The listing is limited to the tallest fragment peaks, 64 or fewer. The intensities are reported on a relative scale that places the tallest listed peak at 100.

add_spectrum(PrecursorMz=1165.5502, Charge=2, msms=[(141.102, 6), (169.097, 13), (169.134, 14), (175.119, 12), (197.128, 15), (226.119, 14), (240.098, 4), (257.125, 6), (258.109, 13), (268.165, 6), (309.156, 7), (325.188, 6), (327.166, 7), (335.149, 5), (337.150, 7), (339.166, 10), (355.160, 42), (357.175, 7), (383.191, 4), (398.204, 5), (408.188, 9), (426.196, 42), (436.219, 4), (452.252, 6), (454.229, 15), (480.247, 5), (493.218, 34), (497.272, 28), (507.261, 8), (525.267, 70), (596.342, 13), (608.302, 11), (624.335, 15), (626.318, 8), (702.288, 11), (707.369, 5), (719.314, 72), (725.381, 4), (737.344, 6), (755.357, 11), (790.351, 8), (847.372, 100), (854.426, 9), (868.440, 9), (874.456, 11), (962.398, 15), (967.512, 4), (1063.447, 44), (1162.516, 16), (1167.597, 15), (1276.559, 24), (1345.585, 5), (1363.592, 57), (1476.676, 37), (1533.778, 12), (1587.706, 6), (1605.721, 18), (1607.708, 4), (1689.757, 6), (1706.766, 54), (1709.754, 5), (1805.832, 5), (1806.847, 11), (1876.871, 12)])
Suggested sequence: VPAGEAVTELSNVTDGAPEGTC(cam)R [very high]
Monoisotopic mass: 2329.0856 Da; Error: +0.1 ppm; Share of listed intensity explained: 84%; Measured neutral mass: 2329.086 Da
Matched peaks:
141.102 → PA-CO internal
169.097 → PA internal
169.134 → a2
175.119 → y1
197.128 → b2
226.119 → PAG internal
240.098 → AGE-H2O internal
258.109 → AGE internal
268.165 → b3
325.188 → b4
335.149 → y2
355.160 → PAGE internal
357.175 → GEAV internal
426.196 → PAGEA internal
436.219 → b5-H2O
454.229 → b5
493.218 → y4
497.272 → a6
507.261 → b6-H2O
525.267 → b6
596.342 → a7
624.335 → b7
702.288 → y6-NH3
707.369 → b8-H2O
719.314 → y6
725.381 → b8
790.351 → y7
847.372 → y8
854.426 → b9
962.398 → y9
967.512 → b10
1063.447 → y10
1162.516 → y11
1276.559 → y12
1345.585 → y13-H2O
1363.592 → y13
1476.676 → y14
1587.706 → y15-H2O
1605.721 → y15
1706.766 → y16
1805.832 → y17
1876.871 → y18

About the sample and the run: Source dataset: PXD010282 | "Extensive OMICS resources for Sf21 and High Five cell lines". The study's record names Spodoptera frugiperda and Trichoplusia ni. The enzyme used for digestion was trypsin. Processing: isotope clusters collapsed and converted to charge 1; other peaks left as measured.